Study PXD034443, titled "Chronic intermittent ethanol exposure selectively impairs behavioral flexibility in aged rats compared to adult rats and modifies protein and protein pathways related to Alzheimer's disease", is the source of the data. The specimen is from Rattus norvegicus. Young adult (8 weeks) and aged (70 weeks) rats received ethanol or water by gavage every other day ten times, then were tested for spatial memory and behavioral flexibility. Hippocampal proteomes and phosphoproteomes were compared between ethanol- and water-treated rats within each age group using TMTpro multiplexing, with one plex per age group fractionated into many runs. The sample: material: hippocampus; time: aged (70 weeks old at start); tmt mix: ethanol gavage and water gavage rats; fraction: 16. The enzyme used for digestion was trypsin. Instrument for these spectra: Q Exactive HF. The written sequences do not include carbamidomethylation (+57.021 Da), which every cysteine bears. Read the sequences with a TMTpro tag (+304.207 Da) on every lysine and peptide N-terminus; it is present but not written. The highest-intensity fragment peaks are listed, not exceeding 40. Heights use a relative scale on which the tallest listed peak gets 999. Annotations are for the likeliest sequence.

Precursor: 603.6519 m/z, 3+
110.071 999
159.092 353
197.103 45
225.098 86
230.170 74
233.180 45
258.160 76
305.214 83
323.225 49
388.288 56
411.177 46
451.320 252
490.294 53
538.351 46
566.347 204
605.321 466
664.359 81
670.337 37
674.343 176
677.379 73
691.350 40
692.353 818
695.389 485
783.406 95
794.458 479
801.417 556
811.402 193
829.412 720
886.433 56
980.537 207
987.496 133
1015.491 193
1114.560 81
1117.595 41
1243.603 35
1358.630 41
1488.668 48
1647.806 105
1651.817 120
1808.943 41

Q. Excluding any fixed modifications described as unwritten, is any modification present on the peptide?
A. No modification to report.

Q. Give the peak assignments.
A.
y(1)	451.320
y(2)	566.347
y(3)	695.389
y(4)	794.458
y(5)	980.537
y(6)	1117.595
b(2)	490.294
b(3)	605.321
b(4)	692.353
b(5)	829.412
b(6)	1015.491
b(7)	1114.560
b(8)	1243.603
b(9)	1358.630
y(3)-H2O	677.379
b(4)-H2O	674.343
b(5)-H2O	811.402
a(4)	664.359
a(5)	801.417
a(6)	987.496
precursor	1808.943
internal SH-CO	197.103
internal SH	225.098
internal SHW	411.177
immonium H	110.071
immonium W	159.092
cleaved tag	305.214

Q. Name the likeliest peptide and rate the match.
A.
1. GQDSHWVEDK [very high]

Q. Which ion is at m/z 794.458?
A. For m/z 794.458, the assignment is y(4): the last 4 residues (VEDK), charge 1+.

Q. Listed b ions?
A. b2, b3, b4, b5, b6, b7, b8 and b9.